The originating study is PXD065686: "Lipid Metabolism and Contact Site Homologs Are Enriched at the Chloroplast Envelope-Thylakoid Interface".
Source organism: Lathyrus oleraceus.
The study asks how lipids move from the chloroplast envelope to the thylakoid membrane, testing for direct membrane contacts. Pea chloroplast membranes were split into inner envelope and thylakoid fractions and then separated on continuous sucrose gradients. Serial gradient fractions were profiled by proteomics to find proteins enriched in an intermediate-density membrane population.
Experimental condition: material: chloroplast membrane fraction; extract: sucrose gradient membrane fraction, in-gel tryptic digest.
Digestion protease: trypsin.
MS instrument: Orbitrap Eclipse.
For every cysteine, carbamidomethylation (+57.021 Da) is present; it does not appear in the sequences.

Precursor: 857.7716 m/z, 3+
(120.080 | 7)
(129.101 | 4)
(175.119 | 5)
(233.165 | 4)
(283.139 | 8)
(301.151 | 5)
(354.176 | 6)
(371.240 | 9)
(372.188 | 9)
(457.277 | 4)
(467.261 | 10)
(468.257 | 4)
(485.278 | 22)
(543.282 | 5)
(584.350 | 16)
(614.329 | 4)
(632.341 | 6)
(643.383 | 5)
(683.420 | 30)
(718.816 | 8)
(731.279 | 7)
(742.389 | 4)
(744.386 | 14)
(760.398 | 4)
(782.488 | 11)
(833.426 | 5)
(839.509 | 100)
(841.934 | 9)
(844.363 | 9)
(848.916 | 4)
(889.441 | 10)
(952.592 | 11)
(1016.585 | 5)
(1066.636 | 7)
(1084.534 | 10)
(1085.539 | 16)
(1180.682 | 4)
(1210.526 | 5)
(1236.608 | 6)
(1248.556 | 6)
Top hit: AGATALFQEPNM(ox)GSNNIGVVVNPVR
P(correct): 99%
Elemental formula: C110H179N33O36S; Error: +0.7 ppm; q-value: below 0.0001; Protein: PsbP domain-containing protein 2 (KIW84_051923, A0A9D5ABA6); Protein positions: 107-131; Species: Pisum sativum; Precursor neutral mass: 2570.293 Da; Order taken from the database: A1-T4, L6-F7, P10-S14, V21-N22, P23-V24
Annotated peaks:
y1: 175.119
y3: 371.240
y5: 584.350
y6: 683.420
y7: 782.488
y8: 839.509
y9: 952.592
y10: 1066.636
y11: 1180.682
y16 2+: 841.934
b4: 301.151
b5: 372.188
b7: 632.341
b8: 760.398
b9: 889.441
y4-NH3: 468.257
y16-NH3 2+: 833.426
b4-H2O: 283.139
b5-H2O: 354.176
b6-H2O: 467.261
b7-H2O: 614.329
b8-H2O: 742.389
imm F: 120.080